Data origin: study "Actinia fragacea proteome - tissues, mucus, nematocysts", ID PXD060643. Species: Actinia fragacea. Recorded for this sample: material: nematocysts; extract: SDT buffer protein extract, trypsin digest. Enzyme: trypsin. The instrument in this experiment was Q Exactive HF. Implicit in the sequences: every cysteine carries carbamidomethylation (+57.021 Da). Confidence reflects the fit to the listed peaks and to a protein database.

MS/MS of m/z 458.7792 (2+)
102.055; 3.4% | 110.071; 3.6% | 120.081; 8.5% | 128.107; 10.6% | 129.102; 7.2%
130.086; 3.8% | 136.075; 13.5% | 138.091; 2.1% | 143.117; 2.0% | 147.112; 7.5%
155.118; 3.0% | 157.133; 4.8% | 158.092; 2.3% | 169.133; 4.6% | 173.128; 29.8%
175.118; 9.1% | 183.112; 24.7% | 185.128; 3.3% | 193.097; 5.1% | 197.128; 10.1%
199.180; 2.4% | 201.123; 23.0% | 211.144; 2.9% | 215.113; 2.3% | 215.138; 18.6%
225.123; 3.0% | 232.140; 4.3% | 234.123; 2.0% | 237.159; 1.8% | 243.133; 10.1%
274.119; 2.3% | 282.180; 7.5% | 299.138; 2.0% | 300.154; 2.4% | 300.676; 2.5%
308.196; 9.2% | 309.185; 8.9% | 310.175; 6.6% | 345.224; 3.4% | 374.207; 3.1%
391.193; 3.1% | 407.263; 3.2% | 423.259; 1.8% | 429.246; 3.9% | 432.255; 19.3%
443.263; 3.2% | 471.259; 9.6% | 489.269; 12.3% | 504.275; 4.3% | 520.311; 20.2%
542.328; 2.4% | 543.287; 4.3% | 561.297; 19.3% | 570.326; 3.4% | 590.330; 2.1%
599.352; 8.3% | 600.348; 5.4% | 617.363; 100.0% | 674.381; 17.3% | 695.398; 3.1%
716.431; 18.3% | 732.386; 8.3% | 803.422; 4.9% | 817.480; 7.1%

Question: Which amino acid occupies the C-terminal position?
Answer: K = lysine.

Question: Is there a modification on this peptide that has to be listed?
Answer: No modifications to list.

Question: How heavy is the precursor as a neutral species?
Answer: 915.544 Da, i.e. (m/z − 1.00728) × 2.

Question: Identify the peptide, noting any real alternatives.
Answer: VTVPPLYK
Estimated confidence: 0.99

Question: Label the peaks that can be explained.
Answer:
| m/z | ion |
|---|---|
| 129.102 | y(1)-H2O |
| 130.086 | y(1)-NH3 |
| 136.075 | imm. Y |
| 147.112 | y(1) |
| 169.133 | internal-VP-CO |
| 173.128 | a(2) |
| 183.112 | b(2)-H2O |
| 197.128 | internal-VP |
| 201.123 | b(2) |
| 211.144 | internal-PL |
| 282.180 | b(3)-H2O |
| 300.676 | y(5)-NH3²⁺ |
| 308.196 | internal-PPL |
| 309.185 | y(5)²⁺ |
| 310.175 | y(2) |
| 374.207 | internal-PLY |
| 407.263 | internal-VPPL |
| 423.259 | y(3) |
| 471.259 | internal-PPLY |
| 520.311 | y(4) |
| 617.363 | y(5) |
| 716.431 | y(6) |
| 817.480 | y(7) |

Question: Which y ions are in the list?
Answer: y1, y2, y3, y4, y5, y6 and y7.

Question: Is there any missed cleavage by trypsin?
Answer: Count: 0.

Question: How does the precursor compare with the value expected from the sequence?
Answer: Calculation gives m/z 458.7788, hence an error of +1.0 ppm.

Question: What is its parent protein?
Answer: 60S ribosomal protein L18a (LOC116301669, A0A6P8IIP3, Actinia tenebrosa), residues 22 to 29.